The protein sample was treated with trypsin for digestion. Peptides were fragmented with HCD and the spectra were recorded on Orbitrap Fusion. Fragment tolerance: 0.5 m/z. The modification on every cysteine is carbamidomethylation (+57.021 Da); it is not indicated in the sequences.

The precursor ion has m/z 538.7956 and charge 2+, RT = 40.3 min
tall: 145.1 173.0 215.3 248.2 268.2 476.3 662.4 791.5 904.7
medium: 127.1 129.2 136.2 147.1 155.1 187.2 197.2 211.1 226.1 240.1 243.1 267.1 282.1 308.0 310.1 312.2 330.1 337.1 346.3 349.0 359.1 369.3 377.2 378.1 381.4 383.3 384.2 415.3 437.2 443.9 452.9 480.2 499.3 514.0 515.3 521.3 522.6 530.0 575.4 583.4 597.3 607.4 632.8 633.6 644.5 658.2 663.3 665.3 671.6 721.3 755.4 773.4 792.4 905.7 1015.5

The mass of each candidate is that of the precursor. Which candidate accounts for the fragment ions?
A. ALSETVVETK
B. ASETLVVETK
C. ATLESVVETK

The peptide is ATLESVVETK (C). b and y ion matches: 5 for A, 5 for B and 11 for C.

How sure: 99%
Peaks accounted for: 129.2 (y1-18); 145.1 (a2); 147.1 (y1); 155.1 (b2-18); 173.0 (b2); 248.2 (y2); 268.2 (b3-18); 359.1 (y3-18); 377.2 (y3); 415.3 (b4); 452.9 (y8^2); 476.3 (y4); 530.0 (parent-18^2); 575.4 (y5); 583.4 (b6-18); 662.4 (y6); 663.3 (y6 M+1); 773.4 (y7-18); 791.5 (y7); 792.4 (y7 M+1); 904.7 (y8); 905.7 (y8 M+1)